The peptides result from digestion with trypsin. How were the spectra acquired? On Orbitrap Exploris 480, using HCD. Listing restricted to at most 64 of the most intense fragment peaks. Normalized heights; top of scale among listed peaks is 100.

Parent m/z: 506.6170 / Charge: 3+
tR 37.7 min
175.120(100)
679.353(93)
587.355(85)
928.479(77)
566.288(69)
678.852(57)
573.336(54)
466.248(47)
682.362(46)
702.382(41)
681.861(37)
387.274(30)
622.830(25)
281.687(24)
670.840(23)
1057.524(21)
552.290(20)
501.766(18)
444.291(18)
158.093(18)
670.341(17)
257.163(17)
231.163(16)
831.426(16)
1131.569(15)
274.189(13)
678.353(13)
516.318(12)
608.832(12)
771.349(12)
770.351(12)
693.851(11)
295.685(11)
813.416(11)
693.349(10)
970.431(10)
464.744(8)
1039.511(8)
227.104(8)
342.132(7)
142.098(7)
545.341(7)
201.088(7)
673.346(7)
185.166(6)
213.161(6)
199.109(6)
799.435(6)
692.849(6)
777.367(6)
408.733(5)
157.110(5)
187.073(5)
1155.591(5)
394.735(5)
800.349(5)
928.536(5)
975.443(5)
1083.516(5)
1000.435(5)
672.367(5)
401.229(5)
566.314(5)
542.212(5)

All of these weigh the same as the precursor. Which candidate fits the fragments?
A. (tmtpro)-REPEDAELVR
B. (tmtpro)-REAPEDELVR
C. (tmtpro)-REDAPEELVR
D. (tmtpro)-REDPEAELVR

A. Matched ions (b and y): 19 for A, 14 for B, 14 for C and 16 for D.

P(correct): 99%
Annotated peaks:
157.110 → y(1)-H2O
158.093 → y(1)-NH3
175.120 → y(1)
185.166 → internal LV-CO
187.073 → internal DA
199.109 → internal EP-CO
201.088 → internal AE
213.161 → internal LV
227.104 → internal EP
231.163 → b(1)^2
257.163 → y(2)-NH3
274.189 → y(2)
295.685 → b(2)^2
342.132 → internal PED
387.274 → y(3)
408.733 → b(4)^2
464.744 → y(8)^2
466.248 → b(5)^2
501.766 → b(6)^2
516.318 → y(4)
542.212 → internal PEDAE
566.288 → b(7)^2
573.336 → b(2)-NH3
587.355 → y(5)
622.830 → b(8)^2
672.367 → b(9)^2
702.382 → y(6)
799.435 → b(4)-NH3
813.416 → y(7)-H2O
831.426 → y(7)
928.479 → y(8)
1039.511 → y(9)-H2O
1057.524 → y(9)
1131.569 → b(7)